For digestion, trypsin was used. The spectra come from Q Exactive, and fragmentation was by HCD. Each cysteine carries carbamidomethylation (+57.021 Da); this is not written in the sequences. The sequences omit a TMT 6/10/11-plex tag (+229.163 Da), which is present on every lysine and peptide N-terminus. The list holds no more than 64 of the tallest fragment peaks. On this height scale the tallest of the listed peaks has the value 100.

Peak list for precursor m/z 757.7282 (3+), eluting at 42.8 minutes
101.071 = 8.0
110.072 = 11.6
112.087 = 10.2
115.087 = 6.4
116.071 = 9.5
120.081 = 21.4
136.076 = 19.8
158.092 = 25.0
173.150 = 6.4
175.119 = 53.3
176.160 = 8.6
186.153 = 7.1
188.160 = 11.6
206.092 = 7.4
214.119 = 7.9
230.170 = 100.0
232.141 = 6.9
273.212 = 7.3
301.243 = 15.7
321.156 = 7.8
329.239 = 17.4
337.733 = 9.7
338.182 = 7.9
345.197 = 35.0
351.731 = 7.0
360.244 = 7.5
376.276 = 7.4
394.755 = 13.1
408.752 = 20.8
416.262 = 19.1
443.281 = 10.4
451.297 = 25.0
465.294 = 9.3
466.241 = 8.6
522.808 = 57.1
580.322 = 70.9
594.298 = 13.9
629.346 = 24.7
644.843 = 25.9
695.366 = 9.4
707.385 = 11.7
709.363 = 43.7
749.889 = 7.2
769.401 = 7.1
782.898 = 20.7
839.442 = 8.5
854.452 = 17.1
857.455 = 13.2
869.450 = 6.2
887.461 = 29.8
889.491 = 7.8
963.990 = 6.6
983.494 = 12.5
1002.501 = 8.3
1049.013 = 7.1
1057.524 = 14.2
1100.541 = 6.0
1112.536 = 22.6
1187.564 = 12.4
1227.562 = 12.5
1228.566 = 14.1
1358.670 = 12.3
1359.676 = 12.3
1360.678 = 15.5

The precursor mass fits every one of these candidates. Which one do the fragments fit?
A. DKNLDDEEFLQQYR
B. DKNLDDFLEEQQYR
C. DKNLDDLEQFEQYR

A (DKNLDDEEFLQQYR). The counts of b and y ions that match are 20 for A, 15 for B and 13 for C.

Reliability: secure
Marked peaks:
101.071: Q immonium
112.087: R-NH3 immonium
120.081: F immonium
136.076: Y immonium
158.092: y1-NH3
175.119: y1
230.170: intact tag
321.156: y2-NH3
338.182: y2
345.197: b1
351.731: b2++
408.752: b3++
465.294: b4++
466.241: y3
522.808: b5++
580.322: b6++
594.298: y4
644.843: b7++
707.385: y5
709.363: b8++
782.898: b9++
839.442: b10++
854.452: y6
963.990: y13++
983.494: y7
1112.536: y8
1227.562: y9
1228.566: y9 isotope